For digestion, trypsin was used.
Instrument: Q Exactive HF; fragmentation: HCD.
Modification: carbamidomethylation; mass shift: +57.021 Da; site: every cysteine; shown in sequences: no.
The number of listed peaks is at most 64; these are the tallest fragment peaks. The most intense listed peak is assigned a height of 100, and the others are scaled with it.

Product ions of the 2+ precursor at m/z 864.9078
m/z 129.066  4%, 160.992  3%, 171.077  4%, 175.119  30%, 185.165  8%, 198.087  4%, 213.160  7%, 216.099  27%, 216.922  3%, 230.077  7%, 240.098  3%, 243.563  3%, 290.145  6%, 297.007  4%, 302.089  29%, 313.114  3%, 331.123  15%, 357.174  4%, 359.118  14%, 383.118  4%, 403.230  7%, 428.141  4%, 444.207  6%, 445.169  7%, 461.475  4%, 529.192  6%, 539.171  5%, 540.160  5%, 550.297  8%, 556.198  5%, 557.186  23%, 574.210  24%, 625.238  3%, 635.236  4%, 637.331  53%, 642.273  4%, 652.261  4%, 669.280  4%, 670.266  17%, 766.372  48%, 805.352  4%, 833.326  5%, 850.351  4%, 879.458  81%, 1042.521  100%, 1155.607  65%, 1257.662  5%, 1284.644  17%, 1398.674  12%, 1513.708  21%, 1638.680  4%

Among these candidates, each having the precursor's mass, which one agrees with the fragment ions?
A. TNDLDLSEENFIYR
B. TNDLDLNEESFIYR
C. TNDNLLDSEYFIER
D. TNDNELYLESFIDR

Option D. How many b and y ions match? 6 for A, 6 for B, 7 for C and 17 for D.

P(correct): 99%
Explained peaks: 1042.521 y8; 879.458 y7; 1155.607 y9; 637.331 y5; 766.372 y6; 175.119 y1; 216.099 b2; 574.210 b5; 557.186 b5-NH3; 1513.708 y12; 670.266 b6-NH3; 1284.644 y10; 331.123 b3; 359.118 int. DNE; 1398.674 y11; 550.297 y4; 403.230 y3; 445.169 b4; 230.077 int. ND; 290.145 y2; 556.198 b5-H2O; 833.326 b7-NH3; 428.141 b4-NH3; 357.174 int. NEL; 198.087 b2-H2O; 669.280 b6-H2O; 850.351 b7; 313.114 b3-H2O